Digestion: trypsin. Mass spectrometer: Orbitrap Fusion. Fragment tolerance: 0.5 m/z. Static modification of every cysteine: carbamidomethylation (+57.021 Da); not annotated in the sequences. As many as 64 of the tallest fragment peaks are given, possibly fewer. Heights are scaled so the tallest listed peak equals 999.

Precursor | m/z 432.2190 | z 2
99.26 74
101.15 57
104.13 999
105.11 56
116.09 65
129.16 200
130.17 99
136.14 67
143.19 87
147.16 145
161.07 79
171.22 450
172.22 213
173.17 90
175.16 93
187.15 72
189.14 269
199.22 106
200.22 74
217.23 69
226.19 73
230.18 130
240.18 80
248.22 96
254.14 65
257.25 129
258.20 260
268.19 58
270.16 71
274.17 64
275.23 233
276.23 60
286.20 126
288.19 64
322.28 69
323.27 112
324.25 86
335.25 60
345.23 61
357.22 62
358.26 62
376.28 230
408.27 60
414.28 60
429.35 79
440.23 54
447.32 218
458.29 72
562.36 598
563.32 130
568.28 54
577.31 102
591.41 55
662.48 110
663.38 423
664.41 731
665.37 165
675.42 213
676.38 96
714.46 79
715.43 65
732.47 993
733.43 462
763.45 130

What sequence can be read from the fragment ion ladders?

For precursor m/z 432.2190 and charge 2+: neutral mass 862.423 Da.

y ladder, read from the C-terminal end, beginning with water plus a proton (19.018):
y1 147.16: +128.14 = K/Q
y2 275.23: +128.07 = K/Q
y3 376.28: +101.05 = T
y4 447.32: +71.04 = A
y5 562.36: +115.04 = D
y6 675.42: +113.06 = L/I
y7 732.47: +57.05 = G
Delta (MH+ - last y): 130.96 = M

The peptide in the match is MGIDATQK, at 862.422 Da by calculation. The ladders do not distinguish L from I or K from Q.

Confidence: 99%
Annotation: 732.47 -> y7, 562.36 -> y5, 733.43 -> y7 iso1, 171.22 -> b2-18, 189.14 -> b2, 258.20 -> y2-17, 275.23 -> y2, 376.28 -> y3, 447.32 -> y4, 675.42 -> y6, 129.16 -> y1-18, 147.16 -> y1, 563.32 -> y5 iso1, 257.25 -> y2-18, 676.38 -> y6 iso1, 714.46 -> y7-18, 161.07 -> a2, 429.35 -> y4-18, 274.17 -> a3